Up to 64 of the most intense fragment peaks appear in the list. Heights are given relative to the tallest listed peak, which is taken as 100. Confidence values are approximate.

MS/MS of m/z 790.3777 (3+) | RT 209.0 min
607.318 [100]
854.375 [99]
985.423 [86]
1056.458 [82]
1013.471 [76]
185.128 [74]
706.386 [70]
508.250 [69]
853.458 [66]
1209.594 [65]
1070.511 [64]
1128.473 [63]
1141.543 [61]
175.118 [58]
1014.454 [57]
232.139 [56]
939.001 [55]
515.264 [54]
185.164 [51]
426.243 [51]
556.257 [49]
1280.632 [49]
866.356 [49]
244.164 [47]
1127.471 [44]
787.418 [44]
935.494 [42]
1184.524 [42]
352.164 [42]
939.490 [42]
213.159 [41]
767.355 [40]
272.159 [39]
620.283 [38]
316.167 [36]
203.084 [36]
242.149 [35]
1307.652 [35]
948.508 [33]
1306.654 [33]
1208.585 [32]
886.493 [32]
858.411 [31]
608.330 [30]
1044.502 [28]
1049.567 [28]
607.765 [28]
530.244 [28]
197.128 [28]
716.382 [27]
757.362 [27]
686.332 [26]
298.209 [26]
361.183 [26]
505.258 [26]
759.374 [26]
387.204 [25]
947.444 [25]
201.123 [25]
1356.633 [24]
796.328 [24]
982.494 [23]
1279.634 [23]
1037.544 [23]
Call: DM(+15.99)VQNHLTQMLAITAMEPPGR
P(correct): 0.25
Next best: DMVQNHLTQM(+15.99)LAITAMEPPGR, 0.10
Localization is not certain.
Peak labels (first sequence): 175.12 (y1), 232.14 (y2), 426.24 (y4), 686.33 (y6), 757.36 (y7), 858.41 (y8), 854.38 (b7), 607.77 (b10 2+)

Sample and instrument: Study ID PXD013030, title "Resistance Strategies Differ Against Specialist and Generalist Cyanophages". Sample conditions: organism: Synechococcus; treatment: cyanophage infection. Peptides were generated by digestion with trypsin. Fragmentation by HCD; spectra measured on Q Exactive.